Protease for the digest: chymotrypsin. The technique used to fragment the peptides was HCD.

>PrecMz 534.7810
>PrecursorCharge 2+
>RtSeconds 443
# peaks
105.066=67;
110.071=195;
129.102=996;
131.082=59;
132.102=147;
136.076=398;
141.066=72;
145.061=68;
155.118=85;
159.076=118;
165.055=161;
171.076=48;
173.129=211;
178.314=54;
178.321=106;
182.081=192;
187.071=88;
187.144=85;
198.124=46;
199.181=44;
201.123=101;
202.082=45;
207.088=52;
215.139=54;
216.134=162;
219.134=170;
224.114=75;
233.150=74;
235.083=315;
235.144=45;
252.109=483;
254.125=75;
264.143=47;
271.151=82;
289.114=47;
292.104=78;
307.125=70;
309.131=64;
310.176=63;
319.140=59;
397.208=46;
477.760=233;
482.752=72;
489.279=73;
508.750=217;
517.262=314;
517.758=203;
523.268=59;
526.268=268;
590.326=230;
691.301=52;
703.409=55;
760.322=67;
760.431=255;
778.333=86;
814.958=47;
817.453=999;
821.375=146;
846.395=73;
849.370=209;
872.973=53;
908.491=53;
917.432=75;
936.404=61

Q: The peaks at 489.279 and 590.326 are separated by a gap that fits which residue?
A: With a residue mass of 101.048, threonine (T) matches the gap of 101.047.

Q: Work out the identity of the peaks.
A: imm H at 110.071, y1 at 132.102, a2 at 224.114, b2-NH3 at 235.083, b2 at 252.109, b3-NH3 at 292.104, b3 at 309.131, y10++ at 477.760, y5 at 489.279, parent-NH3++ at 526.268, y6 at 590.326, y7 at 703.409, y8 at 760.431, y9 at 817.453

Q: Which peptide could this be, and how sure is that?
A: NHGGITGSRGL
Estimated confidence: 99%

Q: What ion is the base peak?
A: The annotation at m/z 817.453 is y9, which stands for the last 9 residues (GGITGSRGL), charge 1+.

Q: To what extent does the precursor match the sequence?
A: The expected m/z is 534.7809, making the error +0.2 ppm.

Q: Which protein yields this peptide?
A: IgGFc-binding protein (FCGBP, Q9Y6R7), residues 279 to 289.